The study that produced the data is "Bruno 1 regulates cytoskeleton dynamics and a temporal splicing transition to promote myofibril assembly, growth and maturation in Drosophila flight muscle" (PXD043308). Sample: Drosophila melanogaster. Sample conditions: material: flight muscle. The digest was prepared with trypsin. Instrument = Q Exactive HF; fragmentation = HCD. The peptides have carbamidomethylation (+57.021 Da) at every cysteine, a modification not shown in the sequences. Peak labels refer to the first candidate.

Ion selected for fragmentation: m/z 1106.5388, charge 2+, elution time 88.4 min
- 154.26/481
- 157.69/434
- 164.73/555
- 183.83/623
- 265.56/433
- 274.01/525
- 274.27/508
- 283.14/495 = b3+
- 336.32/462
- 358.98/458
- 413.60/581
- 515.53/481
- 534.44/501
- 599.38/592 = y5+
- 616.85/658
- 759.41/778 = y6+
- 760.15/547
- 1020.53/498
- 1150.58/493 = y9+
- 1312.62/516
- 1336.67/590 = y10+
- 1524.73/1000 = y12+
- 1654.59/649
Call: GPQYLEGMWMFICPELLK
Assignment confidence: 90%
Mods: only the fixed ones; Elemental formula: C103H154N22O26S3; Calculated mass: 2211.0567 Da; Precursor mass error: +2.9 ppm; Bond coverage: 6 of 17; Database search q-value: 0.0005; Protein: FI07923p (Karybeta3, Q9VN44); Position in protein: 739-756; Organism: Drosophila melanogaster; Residues the ladder does not order: G1-Q3, Y4-E6, G7-M8, M10-I12, P14-K18